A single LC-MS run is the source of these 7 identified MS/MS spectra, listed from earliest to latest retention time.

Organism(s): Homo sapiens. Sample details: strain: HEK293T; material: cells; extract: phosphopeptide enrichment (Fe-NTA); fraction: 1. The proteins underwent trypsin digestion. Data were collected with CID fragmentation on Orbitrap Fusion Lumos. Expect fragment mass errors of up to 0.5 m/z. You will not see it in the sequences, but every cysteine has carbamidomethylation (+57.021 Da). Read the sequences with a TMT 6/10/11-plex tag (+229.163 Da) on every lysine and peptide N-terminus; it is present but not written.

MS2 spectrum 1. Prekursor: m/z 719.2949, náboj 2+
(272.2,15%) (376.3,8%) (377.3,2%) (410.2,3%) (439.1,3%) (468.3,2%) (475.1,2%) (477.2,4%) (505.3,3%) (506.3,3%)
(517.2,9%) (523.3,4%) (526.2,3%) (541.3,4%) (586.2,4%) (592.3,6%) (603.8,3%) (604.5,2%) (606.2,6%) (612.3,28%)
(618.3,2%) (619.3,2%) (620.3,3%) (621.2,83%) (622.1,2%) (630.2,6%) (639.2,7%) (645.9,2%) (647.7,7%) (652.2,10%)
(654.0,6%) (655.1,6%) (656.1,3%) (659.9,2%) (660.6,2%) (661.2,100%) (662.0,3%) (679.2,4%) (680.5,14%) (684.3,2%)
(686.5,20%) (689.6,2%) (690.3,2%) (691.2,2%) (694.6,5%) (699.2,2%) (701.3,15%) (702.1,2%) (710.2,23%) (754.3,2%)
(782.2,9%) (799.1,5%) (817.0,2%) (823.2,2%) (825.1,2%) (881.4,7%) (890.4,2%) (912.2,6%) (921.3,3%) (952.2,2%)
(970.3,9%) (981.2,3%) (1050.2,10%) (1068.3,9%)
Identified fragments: y2 at 272.2 | y3 at 439.1 | b3 at 517.2 | y4 at 526.2 | y5-H3PO4 at 541.3 | b4-H3PO4 at 586.2 | y5-H2O at 621.2 | y5 at 639.2 | b5-H3PO4 at 701.3 | b5-H3PO4 13C at 702.1 | precursor-H2O^2 at 710.2 | b5 at 799.1 | y7-H3PO4 at 823.2 | b6 at 912.2 | y7 at 921.3 | b7-H2O at 981.2 | b8-H3PO4 at 1068.3
Proposed peptides:
- ATDS[Phospho]DLSS[Phospho]PR (good, 90%)
- ATDS[Phospho]DLS[Phospho]SPR (speculative, 5%)
These differ only in where the modification sits.
Theoretical neutral mass: 1436.5789 Da | Precursor error: -2.5 ppm | Intensity explained: 37% | Bond coverage: 5 of 9 | Source protein: BUD13 homolog (BUD13, Q9BRD0) | Location: 351-360 | Stretches of unproven order: A1-D3, S4-D5, P9-R10

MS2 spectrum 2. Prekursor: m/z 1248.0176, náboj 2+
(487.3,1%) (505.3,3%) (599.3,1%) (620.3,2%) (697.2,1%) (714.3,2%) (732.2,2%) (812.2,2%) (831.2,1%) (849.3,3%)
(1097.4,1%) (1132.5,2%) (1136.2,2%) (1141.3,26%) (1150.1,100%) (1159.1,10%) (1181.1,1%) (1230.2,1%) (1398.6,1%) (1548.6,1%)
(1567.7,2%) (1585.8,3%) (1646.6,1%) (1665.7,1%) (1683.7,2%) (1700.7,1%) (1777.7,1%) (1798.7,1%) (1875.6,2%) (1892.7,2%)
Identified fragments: y2 at 505.3 | b4-H3PO4 at 599.3 | y3 at 620.3 | b4 at 697.2 | b5-H3PO4 at 714.3 | b5 at 812.2 | y5 at 849.3 | b7 at 1097.4 | b12-H3PO4 at 1548.6 | y12-H3PO4 at 1585.8 | b12 at 1646.6 | y12-H2O at 1665.7 | y13-H3PO4 at 1700.7 | b14-H3PO4 at 1777.7 | b15-H3PO4 at 1892.7
Proposed peptides:
- ANS[Phospho]DDERPVAS[Phospho]DNDDEK (good, 90%)
Theoretical neutral mass: 2494.0304 Da | Precursor error: -3.9 ppm | Intensity explained: 15% | Bond coverage: 6 of 16 | Source protein: RNA polymerase-associated protein LEO1 (LEO1, Q8WVC0) | Location: 210-226 | Stretches of unproven order: A1-D4, E6-R7, P8-D12, N13-D14, E16-K17

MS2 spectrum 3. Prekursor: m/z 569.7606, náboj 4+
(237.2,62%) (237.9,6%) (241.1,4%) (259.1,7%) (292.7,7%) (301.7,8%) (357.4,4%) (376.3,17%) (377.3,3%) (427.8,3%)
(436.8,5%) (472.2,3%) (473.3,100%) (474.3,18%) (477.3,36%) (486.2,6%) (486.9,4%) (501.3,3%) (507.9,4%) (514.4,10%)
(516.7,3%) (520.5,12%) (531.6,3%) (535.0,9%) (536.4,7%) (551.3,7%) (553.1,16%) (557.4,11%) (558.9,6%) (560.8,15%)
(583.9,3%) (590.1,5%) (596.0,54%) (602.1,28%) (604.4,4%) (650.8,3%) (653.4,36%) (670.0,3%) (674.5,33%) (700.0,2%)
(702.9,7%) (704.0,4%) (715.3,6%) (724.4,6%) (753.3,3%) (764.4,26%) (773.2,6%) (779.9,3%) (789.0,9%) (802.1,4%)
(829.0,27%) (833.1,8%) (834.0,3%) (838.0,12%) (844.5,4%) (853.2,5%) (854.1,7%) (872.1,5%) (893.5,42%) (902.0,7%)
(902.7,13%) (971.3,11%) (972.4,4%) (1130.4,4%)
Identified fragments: y2^2 at 237.2 | y3^2 at 301.7 | y1 at 376.3 | y1 13C at 377.3 | y2 at 473.3 | y2 13C at 474.3 | b7-H2O^2 at 477.3 | b7^2 at 486.2 | y3 or b9-H3PO4^2 at 602.1 | y8-H3PO4^2 at 604.4 | y8^2 at 653.4 | b4 at 674.5 | y9^2 at 702.9 | b11-H3PO4^2 at 724.4 | b11-H2O^2 at 764.4 | b12-H3PO4^2 at 789.0 | y11^2 at 802.1 | b12-H2O^2 at 829.0 | b12^2 at 838.0 | b13-H2O^2 at 893.5 | b14-H3PO4^2 at 902.0 | b13^2 at 902.7 | b7 at 971.3 | b7 13C at 972.4
Proposed peptides:
- EGEEPTVYS[Phospho]DEEEPK (good, 85%)
- EGEEPTVY[Phospho]SDEEEPK (speculative, 10%)
These differ only in where the modification sits.
Theoretical neutral mass: 2275.0187 Da | Precursor error: -2.4 ppm | Intensity explained: 65% | Bond coverage: 6 of 14 | Source protein: Membrane-associated progesterone receptor component 1 (PGRMC1, O00264) | Location: 173-187 | Stretches of unproven order: E1-E4, P5-T6, Y8-E12

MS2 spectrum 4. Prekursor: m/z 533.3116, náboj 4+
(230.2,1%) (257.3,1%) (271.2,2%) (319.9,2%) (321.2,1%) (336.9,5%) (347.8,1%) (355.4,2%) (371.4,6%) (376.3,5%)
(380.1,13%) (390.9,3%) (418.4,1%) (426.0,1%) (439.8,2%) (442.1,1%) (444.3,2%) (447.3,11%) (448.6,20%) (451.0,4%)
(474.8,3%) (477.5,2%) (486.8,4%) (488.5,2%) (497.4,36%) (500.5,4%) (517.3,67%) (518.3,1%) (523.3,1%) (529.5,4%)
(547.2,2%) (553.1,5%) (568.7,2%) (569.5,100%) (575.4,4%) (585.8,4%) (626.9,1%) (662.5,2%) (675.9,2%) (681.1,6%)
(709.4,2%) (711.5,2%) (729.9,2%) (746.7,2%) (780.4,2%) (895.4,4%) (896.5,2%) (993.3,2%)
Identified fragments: y4^2 at 336.9 | y5-H3PO4^2 at 371.4 | y1 at 376.3 | b2 at 444.3 | y2 at 447.3 | y7-H3PO4^2 or y6^2 at 448.6 | y9^3 at 474.8 | y7^2 at 497.4 | b7^2 at 569.5 | y3 at 575.4 | y9-H3PO4^2 at 662.5 | b10-H3PO4^2 at 681.1
Proposed peptides:
- ITPPAAKPGS[Phospho]PQAK (firm, 99%)
Theoretical neutral mass: 2129.2218 Da | Precursor error: -2.1 ppm | Intensity explained: 57% | Bond coverage: 7 of 13 | Source protein: Nuclear pore complex protein Nup214 (NUP214, P35658) | Location: 669-682 | Stretches of unproven order: I1-T2, P3-A5, A6-K7, P8-S10

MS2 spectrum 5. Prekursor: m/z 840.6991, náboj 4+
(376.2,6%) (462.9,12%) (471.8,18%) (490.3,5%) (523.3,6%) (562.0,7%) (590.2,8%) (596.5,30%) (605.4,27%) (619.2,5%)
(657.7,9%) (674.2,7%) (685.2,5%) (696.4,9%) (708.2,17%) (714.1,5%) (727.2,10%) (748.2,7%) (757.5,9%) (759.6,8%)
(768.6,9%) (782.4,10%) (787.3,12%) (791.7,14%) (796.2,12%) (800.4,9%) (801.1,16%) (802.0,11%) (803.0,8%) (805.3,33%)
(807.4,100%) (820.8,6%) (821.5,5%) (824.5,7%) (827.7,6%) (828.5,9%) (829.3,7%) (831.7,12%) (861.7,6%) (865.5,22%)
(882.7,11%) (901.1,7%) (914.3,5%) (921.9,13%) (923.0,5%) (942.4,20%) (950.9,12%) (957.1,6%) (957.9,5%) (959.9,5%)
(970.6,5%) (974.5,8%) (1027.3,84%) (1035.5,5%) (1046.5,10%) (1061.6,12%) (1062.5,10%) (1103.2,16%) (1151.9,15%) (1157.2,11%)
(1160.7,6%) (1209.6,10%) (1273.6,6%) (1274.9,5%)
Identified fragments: y1 at 376.2 | b7^2 at 471.8 | y2 at 490.3 | b4 at 590.2 | b10-H3PO4^2 at 605.4 | y3 at 619.2 | y14^3 at 685.2 | b15^3 or b16-H3PO4^3 at 696.4 | b5 at 727.2 | y4 at 748.2 | b12^2 at 759.6 | b18^3 at 796.2 | a6 at 800.4 | b6 at 828.5 | y5 at 861.7 | b14^2 or y11^2 at 865.5 | y12^2 at 921.9 | b7 at 942.4 | y6 at 974.5 | y14^2 at 1027.3 | y15-H3PO4^2 at 1061.6 | y17-H3PO4^2 at 1160.7 | b10-H3PO4 or y17^2 at 1209.6 | y9 at 1273.6
Proposed peptides:
- TGSDHTNPTS[Phospho]PLLVKPSDLLEENK (good, 95%)
Theoretical neutral mass: 3358.7630 Da | Precursor error: +1.3 ppm | Intensity explained: 40% | Bond coverage: 13 of 23 | Source protein: RalBP1-associated Eps domain-containing protein 1 (REPS1, Q96D71) | Location: 473-496 | Stretches of unproven order: T1-D4, P8-S10, P11-L12, L13-K15, P16-D18

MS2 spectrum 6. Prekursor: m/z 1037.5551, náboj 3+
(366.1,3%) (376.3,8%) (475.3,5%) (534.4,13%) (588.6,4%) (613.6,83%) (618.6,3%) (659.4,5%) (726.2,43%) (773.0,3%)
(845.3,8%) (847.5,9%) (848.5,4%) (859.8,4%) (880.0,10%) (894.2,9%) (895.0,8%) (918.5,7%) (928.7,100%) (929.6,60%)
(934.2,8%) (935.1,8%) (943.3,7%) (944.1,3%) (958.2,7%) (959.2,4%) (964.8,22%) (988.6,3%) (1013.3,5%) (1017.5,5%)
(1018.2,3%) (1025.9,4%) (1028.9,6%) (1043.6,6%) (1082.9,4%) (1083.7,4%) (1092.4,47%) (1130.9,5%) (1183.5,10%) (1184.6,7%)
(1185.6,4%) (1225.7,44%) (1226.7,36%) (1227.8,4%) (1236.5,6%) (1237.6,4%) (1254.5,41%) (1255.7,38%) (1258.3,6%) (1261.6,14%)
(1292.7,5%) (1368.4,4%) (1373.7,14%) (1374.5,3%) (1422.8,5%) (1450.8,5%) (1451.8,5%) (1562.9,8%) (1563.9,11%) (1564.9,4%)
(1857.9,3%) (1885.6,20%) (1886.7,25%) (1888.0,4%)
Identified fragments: y1 at 376.3 | y2 at 475.3 | y3 at 588.6 | y10^2 at 613.6 | y4 at 659.4 | y13^2 at 726.2 | y15^2 at 845.3 | y6 at 847.5 | y6 13C at 848.5 | b20-H3PO4^2 at 894.2 | y7 at 918.5 | b9 or y17^2 at 928.7 | y18^2 at 964.8 | y21^2 at 1092.4 | b12 at 1183.5 | y10 at 1225.7 | b13 at 1254.5 | b13 13C at 1255.7 | y25-H2O^2 at 1261.6 | y27-H3PO4^2 at 1292.7 | b15 at 1422.8 | y13 at 1450.8 | b17-H3PO4 at 1562.9 | b20 at 1885.6 | b20 13C at 1886.7
Proposed peptides:
- GAAAAATGQPGTAPAGT[Phospho]PGAPPLAGMAIVK (firm, 99%)
Theoretical neutral mass: 3109.6401 Da | Precursor error: +1.1 ppm | Intensity explained: 65% | Bond coverage: 12 of 29 | Source protein: Transcription intermediary factor 1-beta (TRIM28, Q13263) | Location: 525-554 | Stretches of unproven order: G1-Q9, P10-T12, P14-A15, G16-T17, P18-A20, P21-L23, G25-M26

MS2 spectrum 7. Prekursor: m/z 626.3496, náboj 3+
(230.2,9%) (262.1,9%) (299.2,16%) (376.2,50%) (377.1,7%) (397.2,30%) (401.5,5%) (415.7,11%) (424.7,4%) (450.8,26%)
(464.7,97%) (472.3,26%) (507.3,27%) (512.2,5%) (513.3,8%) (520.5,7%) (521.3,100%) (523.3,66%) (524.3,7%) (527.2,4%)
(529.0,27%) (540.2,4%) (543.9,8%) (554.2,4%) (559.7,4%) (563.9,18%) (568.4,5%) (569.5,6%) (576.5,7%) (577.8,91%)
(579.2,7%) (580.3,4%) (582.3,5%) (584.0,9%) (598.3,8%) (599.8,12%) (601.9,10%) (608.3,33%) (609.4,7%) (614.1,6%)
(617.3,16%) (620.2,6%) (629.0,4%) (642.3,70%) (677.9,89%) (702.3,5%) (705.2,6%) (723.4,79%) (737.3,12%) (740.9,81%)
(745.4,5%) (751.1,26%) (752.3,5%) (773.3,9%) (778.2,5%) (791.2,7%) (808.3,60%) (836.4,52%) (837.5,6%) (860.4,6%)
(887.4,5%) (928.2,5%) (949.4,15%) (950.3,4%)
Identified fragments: y2^2 at 262.1 | y1 at 376.2 | y1 13C at 377.1 | b1 at 397.2 | b6-H3PO4^2 at 415.7 | b6^2 at 464.7 | b7-H3PO4^2 at 472.3 | b7^2 at 521.3 | y2 at 523.3 | y2 13C at 524.3 | b8-H3PO4^2 at 529.0 | y7^2 at 543.9 | b8^2 at 577.8 | b10-H3PO4^2 at 629.0 | b9^2 at 642.3 | b10^2 at 677.9 | b11-H3PO4^2 at 702.3 | y4 at 723.4 | y11^2 at 740.9 | b5-H2O at 773.3 | b5 at 791.2 | y5 at 836.4 | y5 13C at 837.5 | y6 at 949.4 | y6 13C at 950.3
Proposed peptides:
- S[Phospho]PPSLHLLEAFK (firm, 99%)
Theoretical neutral mass: 1876.0265 Da | Precursor error: +0.2 ppm | Intensity explained: 70% | Bond coverage: 8 of 11 | Source protein: Centriole and centriolar satellite protein OFD1 (OFD1, O75665) | Location: 669-680 | Stretches of unproven order: P2-L5